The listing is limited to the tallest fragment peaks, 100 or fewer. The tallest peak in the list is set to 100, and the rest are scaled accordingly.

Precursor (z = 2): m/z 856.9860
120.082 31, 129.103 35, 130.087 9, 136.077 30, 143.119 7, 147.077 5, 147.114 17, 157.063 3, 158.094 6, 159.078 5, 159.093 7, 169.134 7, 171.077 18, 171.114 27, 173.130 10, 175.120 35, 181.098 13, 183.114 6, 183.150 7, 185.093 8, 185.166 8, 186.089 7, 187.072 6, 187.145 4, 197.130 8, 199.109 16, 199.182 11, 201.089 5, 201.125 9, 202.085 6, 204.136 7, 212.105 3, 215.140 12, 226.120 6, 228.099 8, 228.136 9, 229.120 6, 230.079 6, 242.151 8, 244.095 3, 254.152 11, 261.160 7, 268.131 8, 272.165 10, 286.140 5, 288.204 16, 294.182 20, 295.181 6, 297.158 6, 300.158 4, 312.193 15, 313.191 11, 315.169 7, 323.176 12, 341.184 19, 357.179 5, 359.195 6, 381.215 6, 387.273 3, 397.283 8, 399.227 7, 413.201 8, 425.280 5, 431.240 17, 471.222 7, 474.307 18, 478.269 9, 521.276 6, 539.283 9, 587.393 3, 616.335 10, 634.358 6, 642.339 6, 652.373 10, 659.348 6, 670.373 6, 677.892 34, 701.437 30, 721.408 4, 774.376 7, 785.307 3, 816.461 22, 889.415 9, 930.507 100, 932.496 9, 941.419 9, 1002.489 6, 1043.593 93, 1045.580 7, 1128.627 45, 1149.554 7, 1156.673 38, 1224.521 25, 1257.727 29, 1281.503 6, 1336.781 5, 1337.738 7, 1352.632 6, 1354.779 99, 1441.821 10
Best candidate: IGTSPTLINDNLSVIR [99%]
Mods: none
Backbone bonds with an ion: 14 of 15
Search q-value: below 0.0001
Order not fixed by the main ion series: I1-G2
Interpreted peaks: 143.119 (a2+), 158.094 (y1-NH3+), 159.078 (internal GT), 171.114 (b2+), 173.130 (internal LS-CO), 175.120 (y1+), 181.098 (internal PT-H2O), 183.114 (internal LS-H2O), 185.093 (internal SP), 187.145 (internal TL-CO), 197.130 (internal TL-H2O), 199.109 (internal PT), 201.125 (internal LS), 202.085 (internal ND-CO), 215.140 (internal TL), 228.136 (internal IN), 230.079 (internal ND), 254.152 (b3-H2O+), 268.131 (internal TSP-H2O), 272.165 (b3+), 286.140 (internal TSP), 288.204 (y2+), 294.182 (internal PTL-H2O), 297.158 (internal NLS-H2O), 312.193 (internal PTL), 315.169 (internal NLS), 341.184 (b4-H2O+), 359.195 (b4+), 387.273 (y3+), 399.227 (internal SPTL), 425.280 (internal PTLI), 474.307 (y4+), 539.283 (b6-H2O+), 587.393 (y5+), 652.373 (b7-H2O+), 677.892 (y12++), 701.437 (y6+), 721.408 (y13++), 816.461 (y7+), 930.507 (y8+), 1043.593 (y9+), 1156.673 (y10+), 1257.727 (y11+), 1336.781 (y12-H2O+), 1337.738 (y12-NH3+), 1354.779 (y12+), 1441.821 (y13+)

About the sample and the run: Sampled organism(s): Arabidopsis thaliana. Proteolysis: trypsin. Mass spectrometer used: Q Exactive.